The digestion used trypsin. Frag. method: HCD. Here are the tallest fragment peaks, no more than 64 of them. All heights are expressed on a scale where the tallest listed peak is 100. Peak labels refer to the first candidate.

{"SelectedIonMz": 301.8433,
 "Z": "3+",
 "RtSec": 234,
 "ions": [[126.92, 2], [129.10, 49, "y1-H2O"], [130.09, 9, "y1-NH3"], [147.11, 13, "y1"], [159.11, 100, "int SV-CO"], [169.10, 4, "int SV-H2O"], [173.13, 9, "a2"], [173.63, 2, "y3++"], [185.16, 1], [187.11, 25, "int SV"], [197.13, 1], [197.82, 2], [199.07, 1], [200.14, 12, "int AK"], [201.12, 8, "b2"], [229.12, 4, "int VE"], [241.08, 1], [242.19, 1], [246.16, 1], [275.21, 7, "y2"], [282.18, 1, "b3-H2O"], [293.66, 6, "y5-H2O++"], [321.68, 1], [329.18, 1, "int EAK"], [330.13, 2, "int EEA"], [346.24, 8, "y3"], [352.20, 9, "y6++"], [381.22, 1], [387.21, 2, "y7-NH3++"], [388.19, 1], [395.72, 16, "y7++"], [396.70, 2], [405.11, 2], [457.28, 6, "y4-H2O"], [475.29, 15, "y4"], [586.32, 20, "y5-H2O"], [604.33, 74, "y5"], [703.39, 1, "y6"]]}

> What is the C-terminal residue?
Lysine, i.e. K.

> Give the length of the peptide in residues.
8 residues long.

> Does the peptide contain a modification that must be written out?
Negative.

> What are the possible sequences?
LSVEEAKK
Chance of being right: 0.99

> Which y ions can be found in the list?
y1, y2, y3, y4, y5, y6 and y7.

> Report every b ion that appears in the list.
b2.